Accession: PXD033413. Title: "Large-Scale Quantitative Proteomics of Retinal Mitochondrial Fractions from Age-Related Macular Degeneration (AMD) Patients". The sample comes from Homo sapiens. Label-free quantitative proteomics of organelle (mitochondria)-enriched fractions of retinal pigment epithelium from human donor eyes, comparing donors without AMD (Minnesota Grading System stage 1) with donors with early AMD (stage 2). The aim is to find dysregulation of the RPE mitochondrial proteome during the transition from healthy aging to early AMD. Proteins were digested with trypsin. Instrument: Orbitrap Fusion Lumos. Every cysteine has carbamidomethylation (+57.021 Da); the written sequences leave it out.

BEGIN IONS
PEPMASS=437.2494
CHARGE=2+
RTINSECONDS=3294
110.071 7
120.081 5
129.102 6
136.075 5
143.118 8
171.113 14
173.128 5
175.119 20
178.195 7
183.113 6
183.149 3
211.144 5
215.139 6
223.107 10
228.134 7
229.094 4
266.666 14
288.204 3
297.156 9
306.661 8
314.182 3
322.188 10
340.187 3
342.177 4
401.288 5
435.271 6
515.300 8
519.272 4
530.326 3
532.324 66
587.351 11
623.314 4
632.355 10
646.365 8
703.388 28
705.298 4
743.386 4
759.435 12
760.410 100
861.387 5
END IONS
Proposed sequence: LGGNPLFR
Match probability: 99%
Calculated mass: 872.4868 Da | Mass error: -3.0 ppm | Bonds covered: 7 of 7 | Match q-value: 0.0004 | From protein: ATP-binding cassette sub-family A member 2 (ABCA2, Q9BZC7) | Location: 216-223 | Organism: Homo sapiens | Stretches of unproven order: none
Assigned peaks: 175.119 y1 | 322.188 y2 | 435.271 y3 | 532.324 y4 | 266.666 y4(2+) | 646.365 y5 | 703.388 y6 | 760.410 y7 | 171.113 b2 | 228.134 b3 | 342.177 b4 | 515.300 y4-NH3 | 743.386 y7-NH3 | 143.118 a2 | 314.182 a4 | 183.149 PL-CO internal | 211.144 PL internal | 229.094 GGN internal | 120.081 F immonium